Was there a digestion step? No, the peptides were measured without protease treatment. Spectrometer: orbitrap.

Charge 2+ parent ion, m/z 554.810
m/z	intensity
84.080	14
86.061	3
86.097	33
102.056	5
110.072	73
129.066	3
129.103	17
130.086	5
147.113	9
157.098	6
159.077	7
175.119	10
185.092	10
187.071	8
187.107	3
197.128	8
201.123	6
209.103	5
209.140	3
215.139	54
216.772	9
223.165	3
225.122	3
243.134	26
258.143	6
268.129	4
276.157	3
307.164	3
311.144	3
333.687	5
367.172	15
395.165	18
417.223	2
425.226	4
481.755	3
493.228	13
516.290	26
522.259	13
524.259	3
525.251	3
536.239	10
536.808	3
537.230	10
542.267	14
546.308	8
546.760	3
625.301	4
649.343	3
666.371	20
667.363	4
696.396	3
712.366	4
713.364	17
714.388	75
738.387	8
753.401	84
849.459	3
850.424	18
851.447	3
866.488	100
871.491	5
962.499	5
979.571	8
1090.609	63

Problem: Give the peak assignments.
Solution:
147.113 y1
276.157 y2
666.371 y5
333.687 y5++
753.401 y6
866.488 y7
979.571 y8
243.134 b2
696.396 b6
962.499 b8
481.755 b8++
129.103 y1-H2O
130.086 y1-NH3
258.143 y2-H2O
649.343 y5-NH3
849.459 y7-NH3
425.226 y7-NH3++
225.122 b2-H2O
102.056 a1
215.139 a2
157.098 int SP-CO
185.092 int SP
201.123 int IS
84.080 immonium K-NH3
86.097 immonium L/I
110.072 immonium H

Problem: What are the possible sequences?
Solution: EIISPRHEK (firm)

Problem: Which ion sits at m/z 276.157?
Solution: m/z 276.157 is y2: the last 2 residues (EK), charge 1+.

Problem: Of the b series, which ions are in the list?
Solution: b2, b6 and b8.

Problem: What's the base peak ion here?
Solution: The peak at m/z 866.488 is assigned to y7, which represents the last 7 residues (ISPRHEK), charge 1+.